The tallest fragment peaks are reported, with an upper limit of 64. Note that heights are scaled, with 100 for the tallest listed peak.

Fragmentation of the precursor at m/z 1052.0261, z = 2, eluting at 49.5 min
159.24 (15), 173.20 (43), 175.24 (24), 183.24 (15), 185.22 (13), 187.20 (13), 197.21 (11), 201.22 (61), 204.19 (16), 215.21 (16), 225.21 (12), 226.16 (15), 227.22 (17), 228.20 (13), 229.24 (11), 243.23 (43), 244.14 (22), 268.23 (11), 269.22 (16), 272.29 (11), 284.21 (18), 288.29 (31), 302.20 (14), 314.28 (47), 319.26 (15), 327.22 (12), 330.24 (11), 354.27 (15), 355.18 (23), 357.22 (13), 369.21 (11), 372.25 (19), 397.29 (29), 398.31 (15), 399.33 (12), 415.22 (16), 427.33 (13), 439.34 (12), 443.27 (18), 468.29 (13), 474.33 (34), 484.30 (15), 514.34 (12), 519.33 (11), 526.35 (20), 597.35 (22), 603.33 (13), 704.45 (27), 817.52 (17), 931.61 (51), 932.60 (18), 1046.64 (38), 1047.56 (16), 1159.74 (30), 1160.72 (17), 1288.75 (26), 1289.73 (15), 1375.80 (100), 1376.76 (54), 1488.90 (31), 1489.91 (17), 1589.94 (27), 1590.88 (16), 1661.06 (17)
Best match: AELEATISEIDNITEGEIR, probability 0.99
Modified residues: none | Molecular formula: C88H147N23O36 | Calculated monoisotopic mass: 2102.0379 Da | Mass error: -0.1 ppm | Bond coverage: 16 of 18 | From protein: Vigilin (412111, A0A7M7GQV2) | Measured neutral mass: 2102.038 Da | Residues whose order the peaks leave open: A1-E2, G16-E17
Ion assignments:
159.24 15 unassigned
173.20 43 a2
175.24 24 y1
183.24 15 b2-H2O
185.22 13 unassigned
187.20 13 unassigned
197.21 11 unassigned
201.22 61 b2
204.19 16 unassigned
215.21 16 unassigned
225.21 12 unassigned
226.16 15 unassigned
227.22 17 unassigned
228.20 13 unassigned
229.24 11 unassigned
243.23 43 unassigned
244.14 22 unassigned
268.23 11 unassigned
269.22 16 unassigned
272.29 11 unassigned
284.21 18 unassigned
288.29 31 y2
302.20 14 unassigned
314.28 47 b3
319.26 15 unassigned
327.22 12 unassigned
330.24 11 unassigned
354.27 15 unassigned
355.18 23 unassigned
357.22 13 unassigned
369.21 11 unassigned
372.25 19 unassigned
397.29 29 unassigned
398.31 15 unassigned
399.33 12 unassigned
415.22 16 unassigned
427.33 13 unassigned
439.34 12 unassigned
443.27 18 b4
468.29 13 unassigned
474.33 34 y4
484.30 15 unassigned
514.34 12 b5
519.33 11 unassigned
526.35 20 unassigned
597.35 22 b6-H2O
603.33 13 y5
704.45 27 y6
817.52 17 y7
931.61 51 y8
932.60 18 y8+i
1046.64 38 y9
1047.56 16 y9+i
1159.74 30 y10
1160.72 17 y10+i
1288.75 26 y11
1289.73 15 y11+i
1375.80 100 y12
1376.76 54 y12+i
1488.90 31 y13
1489.91 17 y13+i
1589.94 27 y14
1590.88 16 y14+i
1661.06 17 y15

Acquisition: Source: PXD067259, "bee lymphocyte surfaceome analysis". Sample origin: Apis mellifera. Proteolysis was carried out with trypsin. MS2 spectra: HCD, acquired on Orbitrap Exploris 240. Fragment tolerance: 0.5 m/z.